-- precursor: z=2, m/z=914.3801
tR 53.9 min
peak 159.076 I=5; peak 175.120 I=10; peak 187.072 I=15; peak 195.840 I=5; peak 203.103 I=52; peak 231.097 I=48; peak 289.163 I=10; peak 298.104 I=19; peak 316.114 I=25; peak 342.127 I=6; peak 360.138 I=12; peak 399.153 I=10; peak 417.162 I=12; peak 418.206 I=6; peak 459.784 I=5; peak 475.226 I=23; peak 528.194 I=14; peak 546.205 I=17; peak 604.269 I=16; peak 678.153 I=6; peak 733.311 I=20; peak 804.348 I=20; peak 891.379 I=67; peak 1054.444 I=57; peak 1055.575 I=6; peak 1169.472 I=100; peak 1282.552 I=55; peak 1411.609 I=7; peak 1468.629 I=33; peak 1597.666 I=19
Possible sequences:
1. TEEGEIDYSAEEGENR [0.99]
Chemical formula: C73H110N20O35
Mass error: +0.8 ppm
Matched intensity: 97%
Bond coverage: 14 of 15
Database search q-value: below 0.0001
Source protein: Heterogeneous nuclear ribonucleoprotein L-like (HNRNPLL, Q8WVV9)
Order not fixed by the main ion series: T1-E2
Interpreted peaks: y1+ +R (175.120), y2+ +N (289.163), y3+ +E (418.206), y4+ +G (475.226), y5+ +E (604.269), y6+ +E (733.311), y7+ +A (804.348), y8+ +S (891.379), y9+ +Y (1054.444), y10+ +D (1169.472), y11+ +I (1282.552), y12+ +E (1411.609), y13+ +G (1468.629), y14+ +E (1597.666), b2+ +TE (231.097), b3+ +E (360.138), b4+ +G (417.162), b5+ +E (546.205), b3-H2O+ (342.127), b4-H2O+ (399.153), b5-H2O+ (528.194), a2+ (203.103), int(SA) (159.076), int(EG) (187.072), int(EEG-H2O) (298.104), int(EEG) (316.114)

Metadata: Organism(s): Homo sapiens. Sample details: strain: MDA-MB-231; material: cell lysate; extract: RNA pull-down with biotinylated antisense probe, on-bead tryptic digest. enzyme=trypsin. The spectra come from Orbitrap Exploris 480, and fragmentation was by HCD.